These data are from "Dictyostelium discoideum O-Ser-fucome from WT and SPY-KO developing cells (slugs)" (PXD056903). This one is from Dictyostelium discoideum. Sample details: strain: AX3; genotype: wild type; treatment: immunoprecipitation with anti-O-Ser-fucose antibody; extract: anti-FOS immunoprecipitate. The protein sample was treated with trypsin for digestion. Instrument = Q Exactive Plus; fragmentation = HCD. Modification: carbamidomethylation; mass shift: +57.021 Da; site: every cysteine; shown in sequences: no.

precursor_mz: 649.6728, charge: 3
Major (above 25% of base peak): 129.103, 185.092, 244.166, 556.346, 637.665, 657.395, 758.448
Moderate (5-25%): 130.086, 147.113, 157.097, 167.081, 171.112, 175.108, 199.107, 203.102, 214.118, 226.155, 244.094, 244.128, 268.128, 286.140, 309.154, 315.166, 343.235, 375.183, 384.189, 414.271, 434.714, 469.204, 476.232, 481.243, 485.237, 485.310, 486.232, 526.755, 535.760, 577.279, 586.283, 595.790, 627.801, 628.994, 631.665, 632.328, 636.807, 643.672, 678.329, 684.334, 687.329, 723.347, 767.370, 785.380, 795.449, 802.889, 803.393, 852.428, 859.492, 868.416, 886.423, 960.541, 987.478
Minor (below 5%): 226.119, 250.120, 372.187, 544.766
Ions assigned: 244.166 -> y2; 185.092 -> int TT-H2O; 657.395 -> y7; 758.448 -> y8; 556.346 -> y6; 129.103 -> y1-H2O; 859.492 -> y9; 586.283 -> b11-H2O^2; 485.310 -> y5; 535.760 -> b10-H2O^2; 485.237 -> b9-H2O^2; 226.155 -> y2-H2O; 486.232 -> b4; 469.204 -> b4-NH3; 130.086 -> y1-NH3; 343.235 -> y3; 636.807 -> b12-H2O^2; 643.672 -> p-H2O^3; 244.094 -> int DQ; 384.189 -> b7-H2O^2; 852.428 -> b17^2; 785.380 -> b7; 960.541 -> y10; 147.113 -> y1; 203.102 -> int TT; 767.370 -> b15^2; 687.329 -> b13-H2O^2; 175.108 -> int TT-CO; 886.423 -> b8; 803.393 -> b16^2 isotope; 434.714 -> b8-H2O^2; 315.166 -> int TAAA; 802.889 -> b16^2; 414.271 -> y4; 684.334 -> b6; 987.478 -> b9; 244.128 -> b2; 868.416 -> b8-H2O; 214.118 -> int AAA; 199.107 -> int PT; 723.347 -> b14-NH3^2; 171.112 -> int AV; 226.119 -> b2-H2O; 372.187 -> b3; 544.766 -> b10^2
Call: KDQNPTTTTTTTTAAAVPK, 0.99
Molecular formula: C81H139N23O32
Mass error: +0.5 ppm
Explained intensity: 77%
Bond coverage: 16 of 18
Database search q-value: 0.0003
From protein: Nuclear pore complex protein DDB_G0274915 (DDB_G0274915, Q555D2)
Protein's organism: Dictyostelium discoideum
Measured neutral mass: 1945.997 Da
Order not fixed by the main ion series: K1-D2, P5-T6